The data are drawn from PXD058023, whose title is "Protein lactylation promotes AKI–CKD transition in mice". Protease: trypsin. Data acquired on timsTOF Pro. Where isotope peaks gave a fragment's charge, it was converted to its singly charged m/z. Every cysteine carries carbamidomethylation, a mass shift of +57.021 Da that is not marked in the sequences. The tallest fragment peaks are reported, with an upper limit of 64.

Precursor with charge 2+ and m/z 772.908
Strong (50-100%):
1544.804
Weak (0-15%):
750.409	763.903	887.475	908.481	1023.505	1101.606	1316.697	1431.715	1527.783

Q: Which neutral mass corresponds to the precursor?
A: 1543.801 Da = 2 × (m/z − 1.00728).

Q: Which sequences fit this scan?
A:
1. LDSQK(hib)HIDFSLR, 0.90

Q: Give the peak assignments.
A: {"y6": 750.409, "parent-H2O 2+": 763.903, "y7": 887.475, "b7": 908.481, "b8": 1023.505, "y8": 1101.606, "y10": 1316.697, "y11": 1431.715, "parent": 1544.804}

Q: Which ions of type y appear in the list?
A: y6, y7, y8, y10 and y11.

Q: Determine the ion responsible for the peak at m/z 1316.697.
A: mz=1316.697; ion=y10; description=the last 10 residues (SQKHIDFSLR), charge 1+

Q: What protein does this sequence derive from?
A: Small ribosomal subunit protein uS4 (Rps9, Q6ZWN5), residues 151 to 162.